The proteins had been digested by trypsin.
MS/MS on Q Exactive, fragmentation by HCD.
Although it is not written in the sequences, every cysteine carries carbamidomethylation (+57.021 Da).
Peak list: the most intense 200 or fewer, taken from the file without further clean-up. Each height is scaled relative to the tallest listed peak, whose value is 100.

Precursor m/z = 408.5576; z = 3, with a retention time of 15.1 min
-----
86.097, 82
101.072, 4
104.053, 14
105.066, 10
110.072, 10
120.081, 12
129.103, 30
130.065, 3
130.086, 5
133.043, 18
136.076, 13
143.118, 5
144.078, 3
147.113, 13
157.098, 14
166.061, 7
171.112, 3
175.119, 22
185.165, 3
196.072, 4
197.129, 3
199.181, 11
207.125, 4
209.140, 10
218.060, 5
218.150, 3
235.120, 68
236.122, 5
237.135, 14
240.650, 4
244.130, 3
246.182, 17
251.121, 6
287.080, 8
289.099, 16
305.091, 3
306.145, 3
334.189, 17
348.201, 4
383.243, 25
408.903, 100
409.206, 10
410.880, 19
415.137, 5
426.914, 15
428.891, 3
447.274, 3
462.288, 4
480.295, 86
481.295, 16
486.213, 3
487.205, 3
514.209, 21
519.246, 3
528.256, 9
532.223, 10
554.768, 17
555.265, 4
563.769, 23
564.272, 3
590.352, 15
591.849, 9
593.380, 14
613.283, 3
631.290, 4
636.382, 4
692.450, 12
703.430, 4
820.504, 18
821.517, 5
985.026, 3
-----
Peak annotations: y1 = 147.113 | y2 = 246.182 | y3 = 383.243 | y4 = 480.295 | y4++ = 240.650 | y5 = 593.380 | y6 = 692.450 | y8 = 820.504 | b2 = 157.098 | b3 = 244.130 | b6 = 532.223 | b7 = 631.290 | y1-NH3 = 130.086 | b6-H2O = 514.209 | b7-H2O = 613.283 | a2 = 129.103 | AV-CO internal = 143.118 | AV internal = 171.112 | PH-CO internal = 207.125 | HV-CO internal = 209.140 | CG internal = 218.060 | PH internal = 235.120 | HV internal = 237.135 | GSC-H2O internal = 287.080 | CGA internal = 289.099 | GSC internal = 305.091 | PHV internal = 334.189 | VLPH internal = 447.274 | imm. L/I = 86.097 | imm. H = 110.072 | imm. C(cam) = 133.043 | PH internal 13C = 236.122 | y4 13C = 481.295
First choice: VGSCGAVLPHVK
P(correct): 0.99
Not ruled out: none in contention
Elemental formula: C53H90N16O15S
Mass error: +1.4 ppm
Intensity explained: 59%
Backbone bonds with an ion: 9 of 11
Observed mass: 1222.651 Da
Residues whose order the peaks leave open: V1-G2, G5-A6